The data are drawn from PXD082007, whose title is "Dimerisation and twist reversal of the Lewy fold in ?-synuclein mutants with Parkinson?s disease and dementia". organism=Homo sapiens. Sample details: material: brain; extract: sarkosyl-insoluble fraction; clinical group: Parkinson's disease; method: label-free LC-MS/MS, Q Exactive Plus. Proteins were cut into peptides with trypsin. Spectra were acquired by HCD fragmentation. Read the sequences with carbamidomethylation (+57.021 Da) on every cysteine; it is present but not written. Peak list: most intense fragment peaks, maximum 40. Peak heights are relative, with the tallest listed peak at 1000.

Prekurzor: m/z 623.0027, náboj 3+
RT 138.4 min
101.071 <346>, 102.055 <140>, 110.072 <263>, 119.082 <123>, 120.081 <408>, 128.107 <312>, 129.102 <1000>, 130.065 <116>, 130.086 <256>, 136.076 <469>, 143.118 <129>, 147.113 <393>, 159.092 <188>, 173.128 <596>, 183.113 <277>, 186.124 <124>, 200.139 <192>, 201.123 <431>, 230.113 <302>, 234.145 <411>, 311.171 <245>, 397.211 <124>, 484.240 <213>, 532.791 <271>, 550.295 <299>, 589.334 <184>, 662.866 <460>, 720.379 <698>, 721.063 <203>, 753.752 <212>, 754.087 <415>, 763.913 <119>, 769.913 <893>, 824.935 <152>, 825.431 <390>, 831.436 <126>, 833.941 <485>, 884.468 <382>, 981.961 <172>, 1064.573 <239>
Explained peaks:
imm Q 101.071
imm E 102.055
imm F 120.081
y1-H2O 129.102
y1-NH3 130.086
imm Y 136.076
y1 147.113
a2 173.128
b2-H2O 183.113
b2 201.123
int. TQ 230.113
y2 234.145
b3-H2O 311.171
y3 397.211
y4 484.240
y9++ 532.791
y10++ 589.334
y11++ 662.866
y12++ 720.379
y13++ 769.913
y14-H2O++ 824.935
y14-NH3++ 825.431
y14++ 833.941
y15++ 884.468
y9 1064.573
Suggested sequence: VTQVDFLPREVVSYSK (99%)
Mass error: -1.3 ppm; Bond coverage: 11 of 15; Protein: Cytoplasmic dynein 1 intermediate chain 1 (DYNC1I1, O14576); Protein positions: 153-168; Residues whose order the peaks leave open: P8-V12